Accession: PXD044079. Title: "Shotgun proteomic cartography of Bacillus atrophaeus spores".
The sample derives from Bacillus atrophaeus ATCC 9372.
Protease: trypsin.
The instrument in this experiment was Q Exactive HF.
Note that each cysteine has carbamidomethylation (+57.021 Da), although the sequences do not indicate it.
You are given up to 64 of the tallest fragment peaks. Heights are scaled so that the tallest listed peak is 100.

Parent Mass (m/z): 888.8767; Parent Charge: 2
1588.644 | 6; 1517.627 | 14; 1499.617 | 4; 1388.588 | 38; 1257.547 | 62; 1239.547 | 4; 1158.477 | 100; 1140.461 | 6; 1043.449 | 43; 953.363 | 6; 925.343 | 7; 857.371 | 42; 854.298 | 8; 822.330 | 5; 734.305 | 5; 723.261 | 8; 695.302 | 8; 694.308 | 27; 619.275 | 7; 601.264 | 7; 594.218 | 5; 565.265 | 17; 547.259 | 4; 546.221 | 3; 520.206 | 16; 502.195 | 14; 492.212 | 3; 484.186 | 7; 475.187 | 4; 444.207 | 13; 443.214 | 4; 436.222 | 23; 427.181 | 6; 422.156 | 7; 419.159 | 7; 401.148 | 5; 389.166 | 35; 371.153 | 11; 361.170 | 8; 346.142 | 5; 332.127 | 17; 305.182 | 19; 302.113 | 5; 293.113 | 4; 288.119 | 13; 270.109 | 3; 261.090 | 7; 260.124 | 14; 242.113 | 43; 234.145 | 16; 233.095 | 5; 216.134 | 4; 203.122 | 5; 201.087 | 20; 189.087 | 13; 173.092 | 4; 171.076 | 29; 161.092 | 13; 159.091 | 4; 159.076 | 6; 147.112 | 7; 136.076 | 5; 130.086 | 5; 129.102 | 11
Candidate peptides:
#1 TSAEMVDWYEEMASK - 99%
PTMs: none
Molecular formula: C76H113N17O28S2
Monoisotopic mass: 1775.7382 Da
Backbone bonds with an ion: 13 of 14
Protein match: Enolase (eno, A0ABN3ZFQ3)
Protein positions: 266-280
Precursor neutral mass: 1775.739 Da
Peak identities:
m/z 1158.477: y9
m/z 1257.547: y10
m/z 1043.449: y8
m/z 242.113: b3-H2O
m/z 857.371: y7
m/z 1388.588: y11
m/z 389.166: b4
m/z 171.076: b2-H2O
m/z 694.308: y6
m/z 436.222: y4
m/z 201.087: int. AE
m/z 305.182: y3
m/z 332.127: int. AEM
m/z 565.265: y5
m/z 234.145: y2
m/z 520.206: b5
m/z 260.124: b3
m/z 1517.627: y12
m/z 502.195: b5-H2O
m/z 189.087: b2
m/z 161.092: a2
m/z 288.119: int. SAE
m/z 371.153: b4-H2O
m/z 129.102: y1-H2O
m/z 361.170: a4
m/z 619.275: b6
m/z 261.090: int. EM
m/z 601.264: b6-H2O
m/z 422.156: int. YEE
m/z 419.159: int. SAEM
m/z 147.112: y1
m/z 1140.461: y9-H2O
m/z 159.076: int. SA
m/z 302.113: int. DW
m/z 130.086: y1-NH3
m/z 594.218: int. DWYE
m/z 136.076: imm(Y)
m/z 233.095: int. EM-CO
m/z 734.305: b7
m/z 346.142: int. MVD
m/z 475.187: int. EMVD
m/z 1499.617: y12-H2O
m/z 547.259: y5-H2O
m/z 173.092: int. AE-CO
m/z 293.113: int. YE
m/z 159.091: imm(W)
m/z 216.134: y2-H2O
m/z 492.212: a5
m/z 270.109: int. SAE-H2O